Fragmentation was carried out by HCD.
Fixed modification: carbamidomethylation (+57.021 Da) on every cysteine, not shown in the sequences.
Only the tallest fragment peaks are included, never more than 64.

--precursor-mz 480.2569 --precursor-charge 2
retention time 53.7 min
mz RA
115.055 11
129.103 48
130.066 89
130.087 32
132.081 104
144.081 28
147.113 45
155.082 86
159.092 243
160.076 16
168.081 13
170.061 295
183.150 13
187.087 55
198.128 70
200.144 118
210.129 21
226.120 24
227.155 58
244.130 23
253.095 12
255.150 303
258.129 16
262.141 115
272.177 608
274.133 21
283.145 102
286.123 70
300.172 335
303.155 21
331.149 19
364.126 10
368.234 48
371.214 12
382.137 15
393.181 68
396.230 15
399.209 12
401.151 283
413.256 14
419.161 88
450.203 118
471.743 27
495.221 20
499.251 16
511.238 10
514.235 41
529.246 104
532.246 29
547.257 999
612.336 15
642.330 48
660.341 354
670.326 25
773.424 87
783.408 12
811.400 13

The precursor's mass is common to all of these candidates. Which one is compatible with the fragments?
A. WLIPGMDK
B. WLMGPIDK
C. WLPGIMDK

WLIPGMDK, choice A.

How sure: 99%
Fragment matches:
* 147.113 = y1
* 262.141 = y2
* 393.181 = y3
* 450.203 = y4
* 547.257 = y5
* 274.133 = y5++
* 660.341 = y6
* 773.424 = y7
* 300.172 = b2
* 413.256 = b3
* 129.103 = y1-H2O
* 130.087 = y1-NH3
* 244.130 = y2-H2O
* 529.246 = y5-H2O
* 642.330 = y6-H2O
* 272.177 = a2
* 471.743 = precursor-NH3++
* 155.082 = int PG
* 286.123 = int PGM
* 399.209 = int IPGM
* 401.151 = int PGMD
* 159.092 = imm. W